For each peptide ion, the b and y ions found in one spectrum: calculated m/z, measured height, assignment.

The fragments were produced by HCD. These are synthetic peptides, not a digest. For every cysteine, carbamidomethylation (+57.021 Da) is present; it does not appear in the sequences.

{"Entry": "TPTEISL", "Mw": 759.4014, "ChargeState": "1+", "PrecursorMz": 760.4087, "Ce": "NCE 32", "data": [[199.108, 26, "b2"], [219.134, 7, "y2"], [300.155, 13, "b3"], [332.218, 4, "y3"], [429.198, 100, "b4"], [542.282, 31, "b5"], [629.314, 7, "b6"], [659.361, 6, "y6"]]}

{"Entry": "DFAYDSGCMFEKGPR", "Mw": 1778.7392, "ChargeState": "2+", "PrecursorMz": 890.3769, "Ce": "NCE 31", "data": [[175.119, 5, "y1"], [263.103, 100, "b2"], [272.172, 10, "y2"], [329.193, 39, "y3"], [334.140, 87, "b3"], [457.288, 26, "y4"], [497.203, 9, "b4"], [541.250, 3, "y9^2"], [584.766, 45, "y10^2"], [586.331, 14, "y5"], [612.230, 6, "b5"], [642.279, 27, "y11^2"], [699.262, 2, "b6"], [723.811, 62, "y12^2"], [733.399, 20, "y6"], [759.329, 73, "y13^2"], [832.863, 25, "y14^2"], [864.440, 22, "y7"], [916.314, 2, "b8"], [1024.470, 17, "y8"], [1081.492, 49, "y9"], [1168.524, 70, "y10"], [1283.551, 81, "y11"], [1446.614, 34, "y12"], [1517.651, 13, "y13"]]}

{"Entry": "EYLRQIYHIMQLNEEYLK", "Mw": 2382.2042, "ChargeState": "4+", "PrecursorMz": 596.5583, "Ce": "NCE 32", "data": [[147.113, 52, "y1"], [260.197, 33, "y2"], [293.113, 5, "b2"], [423.260, 45, "y3"], [552.285, 96, "b8^2"], [562.298, 5, "b4"], [608.827, 62, "b9^2"], [674.348, 66, "b10^2"], [681.345, 62, "y5"], [697.707, 4, "y16^3"], [738.377, 100, "b11^2"], [794.919, 18, "b12^2"], [795.388, 77, "y6"], [803.441, 13, "b6"], [851.940, 11, "b13^2"], [908.472, 13, "y7"], [966.504, 14, "b7"], [1103.563, 5, "b8"]]}

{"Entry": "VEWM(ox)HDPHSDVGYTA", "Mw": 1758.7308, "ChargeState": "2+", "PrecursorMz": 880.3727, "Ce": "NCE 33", "data": [[191.103, 45, "y2"], [229.118, 27, "b2"], [411.187, 3, "y4"], [415.198, 27, "b3"], [524.719, 15, "b8^2"], [562.233, 16, "b4"], [568.235, 9, "b9^2"], [625.283, 4, "y6"], [625.748, 100, "b10^2"], [675.283, 24, "b11^2"], [699.292, 10, "b5"], [703.793, 81, "b12^2"], [766.317, 4, "y13^2"], [785.325, 13, "b13^2"], [814.319, 96, "b6"], [835.849, 4, "b14^2"], [849.374, 6, "y8"], [946.427, 42, "y9"], [1048.431, 12, "b8"], [1061.453, 5, "y10"], [1198.512, 11, "y11"], [1250.490, 8, "b10"], [1349.558, 6, "b11"], [1406.579, 8, "b12"], [1569.643, 3, "b13"]]}

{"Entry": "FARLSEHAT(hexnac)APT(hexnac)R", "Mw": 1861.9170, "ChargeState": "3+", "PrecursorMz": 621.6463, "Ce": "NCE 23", "data": [[288.653, 5, "y3^2"], [421.219, 64, "b7^2"], [456.738, 100, "b8^2"], [576.299, 74, "y3"], [608.801, 6, "b9^2"], [644.320, 8, "b10^2"], [647.336, 26, "y4"], [704.373, 9, "b6"], [841.432, 22, "b7"], [951.463, 16, "y5"], [1022.500, 15, "y6"]]}

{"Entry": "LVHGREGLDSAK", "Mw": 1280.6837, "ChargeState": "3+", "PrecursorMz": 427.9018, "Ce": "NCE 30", "data": [[147.113, 21, "y1"], [213.160, 7, "b2"], [218.150, 5, "y2"], [305.182, 17, "y3"], [350.219, 5, "b3"], [420.209, 2, "y4"], [466.743, 27, "y9^2"], [489.262, 5, "b9^2"], [532.778, 5, "b10^2"], [535.273, 100, "y10^2"], [584.807, 20, "y11^2"], [932.480, 4, "y9"]]}